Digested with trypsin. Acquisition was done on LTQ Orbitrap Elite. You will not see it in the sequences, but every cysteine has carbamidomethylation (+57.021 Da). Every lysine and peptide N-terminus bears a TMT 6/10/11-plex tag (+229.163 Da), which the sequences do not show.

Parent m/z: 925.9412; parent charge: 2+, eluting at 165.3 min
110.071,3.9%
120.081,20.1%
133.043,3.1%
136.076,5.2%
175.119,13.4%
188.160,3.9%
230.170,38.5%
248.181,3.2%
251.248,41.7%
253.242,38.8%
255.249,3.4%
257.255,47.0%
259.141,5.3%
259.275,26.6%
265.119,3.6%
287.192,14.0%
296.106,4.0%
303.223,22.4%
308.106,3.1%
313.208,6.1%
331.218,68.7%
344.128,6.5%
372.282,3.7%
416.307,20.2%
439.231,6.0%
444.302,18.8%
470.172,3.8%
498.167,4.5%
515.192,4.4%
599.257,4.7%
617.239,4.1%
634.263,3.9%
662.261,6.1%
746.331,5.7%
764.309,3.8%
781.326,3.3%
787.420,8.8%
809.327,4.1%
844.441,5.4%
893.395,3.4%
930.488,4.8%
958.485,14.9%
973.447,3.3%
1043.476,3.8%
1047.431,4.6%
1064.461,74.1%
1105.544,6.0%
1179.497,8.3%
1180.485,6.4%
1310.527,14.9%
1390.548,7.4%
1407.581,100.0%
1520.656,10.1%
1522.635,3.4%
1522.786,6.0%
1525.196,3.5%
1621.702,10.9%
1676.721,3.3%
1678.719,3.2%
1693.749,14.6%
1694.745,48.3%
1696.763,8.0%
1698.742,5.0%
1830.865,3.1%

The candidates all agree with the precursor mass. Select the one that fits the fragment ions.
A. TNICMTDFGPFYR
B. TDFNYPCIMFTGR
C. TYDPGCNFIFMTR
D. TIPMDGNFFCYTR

Chosen: D (TIPMDGNFFCYTR).

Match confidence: almost certain
Fragment matches:
m/z 1407.581: y11
m/z 1064.461: y8
m/z 331.218: b1
m/z 230.170: whole tag
m/z 303.223: a1
m/z 416.307: a2
m/z 120.081: immonium F
m/z 444.302: b2
m/z 1310.527: y10
m/z 958.485: b7
m/z 175.119: y1
m/z 1520.656: y12
m/z 787.420: b5
m/z 1179.497: y9
m/z 1390.548: y11-NH3
m/z 344.128: int PMD
m/z 662.261: int PMDGNF
m/z 439.231: y3
m/z 1105.544: b8
m/z 746.331: y5
m/z 844.441: b6
m/z 259.141: y2-NH3
m/z 136.076: immonium Y
m/z 930.488: a7
m/z 599.257: y4
m/z 1047.431: y8-NH3
m/z 515.192: int PMDGN
m/z 265.119: int YT
m/z 893.395: y6
m/z 308.106: int FC
m/z 133.043: immonium C(cam)